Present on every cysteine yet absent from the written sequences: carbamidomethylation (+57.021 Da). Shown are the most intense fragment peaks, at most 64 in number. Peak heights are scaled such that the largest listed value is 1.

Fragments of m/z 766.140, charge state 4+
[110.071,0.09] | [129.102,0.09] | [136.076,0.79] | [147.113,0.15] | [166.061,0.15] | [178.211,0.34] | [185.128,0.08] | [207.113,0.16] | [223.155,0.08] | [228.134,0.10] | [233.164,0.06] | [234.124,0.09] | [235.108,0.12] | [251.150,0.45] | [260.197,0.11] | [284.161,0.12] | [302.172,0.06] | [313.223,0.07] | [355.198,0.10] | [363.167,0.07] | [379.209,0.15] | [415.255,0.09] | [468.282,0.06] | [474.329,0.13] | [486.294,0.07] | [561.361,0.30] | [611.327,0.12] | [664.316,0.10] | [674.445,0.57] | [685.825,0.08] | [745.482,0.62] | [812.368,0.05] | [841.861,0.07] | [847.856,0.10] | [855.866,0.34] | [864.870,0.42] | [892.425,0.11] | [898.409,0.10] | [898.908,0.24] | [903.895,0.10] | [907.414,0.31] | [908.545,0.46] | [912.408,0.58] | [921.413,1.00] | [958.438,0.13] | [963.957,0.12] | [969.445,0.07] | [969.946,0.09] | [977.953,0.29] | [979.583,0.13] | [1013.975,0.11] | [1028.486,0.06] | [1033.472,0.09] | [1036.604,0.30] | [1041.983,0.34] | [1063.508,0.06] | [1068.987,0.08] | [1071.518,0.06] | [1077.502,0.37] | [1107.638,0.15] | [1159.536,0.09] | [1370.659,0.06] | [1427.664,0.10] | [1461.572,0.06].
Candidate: no peptide assigned

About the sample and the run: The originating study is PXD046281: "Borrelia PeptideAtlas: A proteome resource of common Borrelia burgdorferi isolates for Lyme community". The sample comes from Borreliella burgdorferi. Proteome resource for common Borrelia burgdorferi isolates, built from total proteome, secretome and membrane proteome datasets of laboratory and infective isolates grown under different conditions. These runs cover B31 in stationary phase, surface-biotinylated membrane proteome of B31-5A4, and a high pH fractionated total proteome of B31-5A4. The sample: run type: fraction series; strain: B31-5A4; extract: total proteome, high pH reversed-phase fractionation; fraction: fraction 11.